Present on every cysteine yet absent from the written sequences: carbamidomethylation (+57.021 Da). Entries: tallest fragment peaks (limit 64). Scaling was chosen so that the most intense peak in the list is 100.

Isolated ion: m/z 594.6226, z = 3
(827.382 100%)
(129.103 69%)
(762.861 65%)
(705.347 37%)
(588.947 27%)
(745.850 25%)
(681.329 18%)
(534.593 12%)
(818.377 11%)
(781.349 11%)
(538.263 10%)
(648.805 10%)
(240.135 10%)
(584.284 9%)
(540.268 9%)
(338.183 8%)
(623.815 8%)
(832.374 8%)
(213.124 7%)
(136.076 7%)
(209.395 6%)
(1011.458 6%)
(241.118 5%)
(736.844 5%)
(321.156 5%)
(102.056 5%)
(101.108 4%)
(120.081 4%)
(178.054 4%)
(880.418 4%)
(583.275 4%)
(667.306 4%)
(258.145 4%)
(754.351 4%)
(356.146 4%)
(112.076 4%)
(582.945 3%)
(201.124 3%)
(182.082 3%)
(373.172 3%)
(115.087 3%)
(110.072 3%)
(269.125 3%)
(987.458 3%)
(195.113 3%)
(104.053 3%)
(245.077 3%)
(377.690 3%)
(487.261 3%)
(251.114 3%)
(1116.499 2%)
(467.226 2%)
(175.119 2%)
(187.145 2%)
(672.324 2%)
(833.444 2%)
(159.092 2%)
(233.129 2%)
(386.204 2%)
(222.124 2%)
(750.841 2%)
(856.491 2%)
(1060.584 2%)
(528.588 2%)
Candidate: KEDIERMVNEAERY
Assignment confidence: 0.99
PTMs: none
Formula: C74H120N22O27S
Calculated monoisotopic mass: 1780.8414 Da
Matched intensity: 61%
Bonds covered: 13 of 13
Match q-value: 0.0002
Neutral mass: 1780.846 Da
Peak labels:
(827.382 100%) y_13++
(129.103 69%) n/a
(762.861 65%) y_12++
(705.347 37%) y_11++
(588.947 27%) precursor-NH3+++
(745.850 25%) n/a
(681.329 18%) n/a
(534.593 12%) n/a
(818.377 11%) y_13-H2O++
(781.349 11%) y_6
(538.263 10%) y_4
(648.805 10%) y_10++
(240.135 10%) b_2-H2O
(584.284 9%) y_9++
(540.268 9%) n/a
(338.183 8%) y_2
(623.815 8%) n/a
(832.374 8%) n/a
(213.124 7%) n/a
(136.076 7%) imm. Y
(209.395 6%) n/a
(1011.458 6%) y_8
(241.118 5%) b_2-NH3
(736.844 5%) n/a
(321.156 5%) y_2-NH3
(102.056 5%) imm. E
(101.108 4%) a_1
(120.081 4%) n/a
(178.054 4%) n/a
(880.418 4%) y_7
(583.275 4%) n/a
(667.306 4%) y_5
(258.145 4%) b_2
(754.351 4%) y_12-NH3++
(356.146 4%) b_3-NH3
(112.076 4%) n/a
(582.945 3%) n/a
(201.124 3%) n/a
(182.082 3%) y_1
(373.172 3%) b_3
(115.087 3%) n/a
(110.072 3%) n/a
(269.125 3%) n/a
(987.458 3%) n/a
(195.113 3%) n/a
(104.053 3%) imm. M
(245.077 3%) internal-ED
(377.690 3%) b_6-NH3++
(487.261 3%) n/a
(251.114 3%) n/a
(1116.499 2%) n/a
(467.226 2%) y_3
(175.119 2%) n/a
(187.145 2%) n/a
(672.324 2%) n/a
(833.444 2%) n/a
(159.092 2%) n/a
(233.129 2%) n/a
(386.204 2%) b_6++
(222.124 2%) n/a
(750.841 2%) n/a
(856.491 2%) n/a
(1060.584 2%) n/a
(528.588 2%) n/a

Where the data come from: Species of origin: Macrostomum lignano. Experimental condition: strain: DV1; material: tail tissue; extract: deglycosylated. Proteins were subjected to digestion with Lys-N. Mass spectrometer: Q Exactive. Fragmentation method: HCD.